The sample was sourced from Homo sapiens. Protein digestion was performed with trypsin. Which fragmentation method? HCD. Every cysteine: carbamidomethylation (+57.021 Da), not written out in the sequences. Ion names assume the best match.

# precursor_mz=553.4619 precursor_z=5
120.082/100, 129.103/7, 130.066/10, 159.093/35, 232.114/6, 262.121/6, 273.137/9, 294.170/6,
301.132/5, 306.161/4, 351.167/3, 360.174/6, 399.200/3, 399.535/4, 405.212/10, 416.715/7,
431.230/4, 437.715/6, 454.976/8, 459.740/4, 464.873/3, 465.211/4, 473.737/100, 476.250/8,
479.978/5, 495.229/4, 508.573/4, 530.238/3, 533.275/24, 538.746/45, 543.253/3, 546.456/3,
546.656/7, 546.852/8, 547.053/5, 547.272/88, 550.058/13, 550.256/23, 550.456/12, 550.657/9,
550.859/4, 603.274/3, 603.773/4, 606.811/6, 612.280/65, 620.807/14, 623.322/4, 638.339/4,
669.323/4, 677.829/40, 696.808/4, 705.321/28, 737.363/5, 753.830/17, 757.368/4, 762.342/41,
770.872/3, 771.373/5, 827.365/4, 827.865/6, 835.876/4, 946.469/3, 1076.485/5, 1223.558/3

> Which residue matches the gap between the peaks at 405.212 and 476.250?
The residue mass of alanine (A) is 71.037, which matches the gap of 71.038.

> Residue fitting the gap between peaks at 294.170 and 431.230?
Gap of 137.060 observed, consistent with residue mass 137.059 for histidine (H).

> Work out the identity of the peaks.
* 405.212 = y4
* 476.250 = y5
* 623.322 = y6
* 737.363 = y7
* 437.715 = y8^2
* 495.229 = y9^2
* 1076.485 = y10
* 538.746 = y10^2
* 1223.558 = y11
* 612.280 = y11^2
* 705.321 = y12^2
* 762.342 = y13^2
* 835.876 = y14^2
* 294.170 = b2
* 431.230 = b3
* 273.137 = b4^2
* 360.174 = b6^2
* 416.715 = b7^2
* 946.469 = b8
* 473.737 = b8^2
* 547.272 = b9^2
* 620.807 = b10^2
* 677.829 = b11^2
* 770.872 = b12^2
* 129.103 = y1-18
* 530.238 = y10-17^2
* 603.274 = y11-18^2
* 603.773 = y11-17^2
* 696.808 = y12-17^2
* 753.830 = y13-17^2
* 827.365 = y14-17^2
* 351.167 = b6-18^2
* 550.058 = prec-17^5
* 262.121 = int NF
* 301.132 = int NW
* 120.082 = immonium F
* 159.093 = immonium W
* 550.256 = prec-17^5 M+1
* 550.456 = prec-17^5 M+2
* 550.657 = prec-17^5 M+3
* 771.373 = b12^2 M+1
* 827.865 = y14-17^2 M+1

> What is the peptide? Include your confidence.
RHHNSSLNFFNWFSDHNFAGSNK, 0.99

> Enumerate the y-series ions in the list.
y4, y5, y6, y7, y8, y9, y10, y11, y12, y13 and y14.